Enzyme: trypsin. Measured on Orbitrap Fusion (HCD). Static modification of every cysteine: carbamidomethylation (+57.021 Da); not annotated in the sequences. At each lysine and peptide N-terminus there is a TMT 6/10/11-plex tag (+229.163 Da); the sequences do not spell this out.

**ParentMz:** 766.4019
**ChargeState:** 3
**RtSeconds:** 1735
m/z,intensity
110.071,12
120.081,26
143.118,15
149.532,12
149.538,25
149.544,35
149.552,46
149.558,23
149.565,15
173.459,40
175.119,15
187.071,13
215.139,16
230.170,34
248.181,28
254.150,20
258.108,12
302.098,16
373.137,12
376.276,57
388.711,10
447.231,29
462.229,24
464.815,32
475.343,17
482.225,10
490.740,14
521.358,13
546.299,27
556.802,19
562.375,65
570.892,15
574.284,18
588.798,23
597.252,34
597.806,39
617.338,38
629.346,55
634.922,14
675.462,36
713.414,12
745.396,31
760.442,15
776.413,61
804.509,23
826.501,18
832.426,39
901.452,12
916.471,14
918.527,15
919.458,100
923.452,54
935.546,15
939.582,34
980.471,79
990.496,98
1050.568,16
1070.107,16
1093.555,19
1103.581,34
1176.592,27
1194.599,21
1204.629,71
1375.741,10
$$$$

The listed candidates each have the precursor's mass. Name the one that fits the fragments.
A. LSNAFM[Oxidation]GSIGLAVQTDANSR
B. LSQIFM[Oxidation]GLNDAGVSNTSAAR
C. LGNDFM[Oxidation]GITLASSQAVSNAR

Candidate C: LGNDFM[Oxidation]GITLASSQAVSNAR. Totals of matched b and y ions: 2 for A, 1 for B and 16 for C.

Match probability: 99%
Marked peaks: 120.081 [imm F]; 175.119 [y1]; 215.139 [IT internal]; 230.170 [intact tag]; 447.231 [y4]; 546.299 [y5]; 617.338 [y6]; 629.346 [b4]; 745.396 [y7]; 776.413 [b5]; 832.426 [y8]; 901.452 [y9-H2O]; 916.471 [b7-CH4SO]; 919.458 [y9]; 923.452 [b6]; 980.471 [b7]; 990.496 [y10]; 1093.555 [b8]; 1103.581 [y11]; 1176.592 [b9-H2O]; 1194.599 [b9]; 1204.629 [y12]